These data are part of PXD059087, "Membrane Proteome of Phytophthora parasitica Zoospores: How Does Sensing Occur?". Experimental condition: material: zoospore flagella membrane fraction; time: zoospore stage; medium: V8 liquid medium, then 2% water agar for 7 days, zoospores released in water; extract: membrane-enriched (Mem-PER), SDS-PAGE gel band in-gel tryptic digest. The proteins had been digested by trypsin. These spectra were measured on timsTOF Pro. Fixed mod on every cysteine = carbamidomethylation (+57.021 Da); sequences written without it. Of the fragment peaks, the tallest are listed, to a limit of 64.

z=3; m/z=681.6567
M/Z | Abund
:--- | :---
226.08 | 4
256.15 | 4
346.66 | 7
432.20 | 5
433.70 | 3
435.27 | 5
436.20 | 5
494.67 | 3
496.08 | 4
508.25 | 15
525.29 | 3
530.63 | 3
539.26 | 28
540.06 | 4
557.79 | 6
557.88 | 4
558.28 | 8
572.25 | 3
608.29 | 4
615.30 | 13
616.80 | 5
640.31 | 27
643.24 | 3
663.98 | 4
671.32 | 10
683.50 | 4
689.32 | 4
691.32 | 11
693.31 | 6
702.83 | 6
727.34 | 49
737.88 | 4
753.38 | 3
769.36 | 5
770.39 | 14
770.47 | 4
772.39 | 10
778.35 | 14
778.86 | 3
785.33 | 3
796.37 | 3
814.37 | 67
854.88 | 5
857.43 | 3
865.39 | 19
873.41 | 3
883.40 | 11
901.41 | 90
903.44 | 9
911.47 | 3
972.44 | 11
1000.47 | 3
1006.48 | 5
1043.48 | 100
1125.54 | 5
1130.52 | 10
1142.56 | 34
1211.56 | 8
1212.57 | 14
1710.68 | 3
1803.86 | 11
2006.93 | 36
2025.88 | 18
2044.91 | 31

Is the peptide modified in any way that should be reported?
No, nothing to report.

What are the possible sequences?
  GYDVHVVSDAVSSSTSYNR (99%)

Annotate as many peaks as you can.
539.26 -> y4; 572.25 -> b5; 615.30 -> b12²⁺; 640.31 -> y5; 671.32 -> b6; 727.34 -> y6; 770.39 -> b7; 796.37 -> b16²⁺; 814.37 -> y7; 857.43 -> b8; 883.40 -> y8-H2O; 901.41 -> y8; 972.44 -> b9; 1000.47 -> y9; 1043.48 -> b10; 1142.56 -> b11; 1211.56 -> b12-H2O

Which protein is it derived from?
Isochorismatase domain-containing protein 2 (AM587_10016000, W2H6G6), residues 135 to 153.